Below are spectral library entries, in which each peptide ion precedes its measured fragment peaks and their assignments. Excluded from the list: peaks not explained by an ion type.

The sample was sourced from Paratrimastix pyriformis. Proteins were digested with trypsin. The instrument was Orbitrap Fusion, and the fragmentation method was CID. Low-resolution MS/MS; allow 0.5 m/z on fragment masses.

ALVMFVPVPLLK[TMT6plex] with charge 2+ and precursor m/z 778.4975
284.22|1 b3
376.24|2 y1
489.39|2 y2
534.25|2 a5
562.27|15 b5
633.34|7 a6
636.89|2 y9^2+
661.38|58 b6
699.42|14 y4
758.43|1 b7
857.54|7 b8
895.72|100 y6
994.71|11 y7
1141.93|4 y8
1180.73|1 b11
Reliability: 0.99

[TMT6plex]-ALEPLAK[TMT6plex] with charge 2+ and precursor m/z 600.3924
273.24|6 a1
301.26|16 b1
376.29|16 y1
377.25|2 y1 13C
386.26|5 a2
414.22|21 b2
447.25|12 y2
515.28|11 a3
543.26|90 b3
544.31|6 b3 13C
560.33|6 y3
591.48|16 precursor-H2O^2+
657.38|100 y4
658.57|9 y4 13C
753.42|7 b5
768.53|7 y5-H2O
786.39|21 y5
824.49|9 b6
899.48|16 y6
Reliability: 0.99

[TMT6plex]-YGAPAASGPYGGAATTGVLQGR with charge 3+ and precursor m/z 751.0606
232.24|13 y2
360.25|19 y3
473.25|35 y4
521.23|30 b3
522.25|8 b3 13C
572.22|14 y5
590.30|7 a4
611.72|11 b11^2+
629.33|43 y6
630.35|17 y6 13C
640.13|22 b12^2+
661.39|7 a5
674.21|12 y14^2+
711.15|38 b14^2+
730.39|21 y7
731.30|7 y7 13C
760.36|22 b6
803.05|100 b16-H2O^2+
811.92|7 b16^2+
829.49|7 b7-H2O
840.58|8 b17^2+
847.38|11 b7
848.50|5 b7 13C
890.38|78 b18^2+
902.45|18 y9
903.39|6 y9 13C
904.34|17 b8
905.32|9 b8 13C
946.84|43 b19^2+
973.54|6 y10
1030.57|6 y11
1087.61|6 y12
1164.64|5 b10
Reliability: 0.99

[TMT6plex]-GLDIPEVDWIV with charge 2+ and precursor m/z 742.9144
417.29|11 y3
725.45|21 b5
733.81|24 precursor-H2O^2+
854.35|28 b6
857.47|87 y7
953.54|26 b7
1068.69|100 b8
1254.77|49 b9
Reliability: 0.99

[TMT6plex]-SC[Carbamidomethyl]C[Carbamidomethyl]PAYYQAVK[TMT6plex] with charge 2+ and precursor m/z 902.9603
317.14|28 b1
376.30|93 y1
475.13|53 y2
477.42|30 b2
546.31|100 y3
609.05|36 a3
637.20|83 b3
638.30|26 b3 13C
805.19|56 b5
837.38|26 y5
894.24|59 precursor-H2O^2+
968.16|33 b6
1000.38|29 y6
1131.42|39 b7
1168.65|61 y8
1259.48|28 b8
1429.70|47 b10
Reliability: 0.99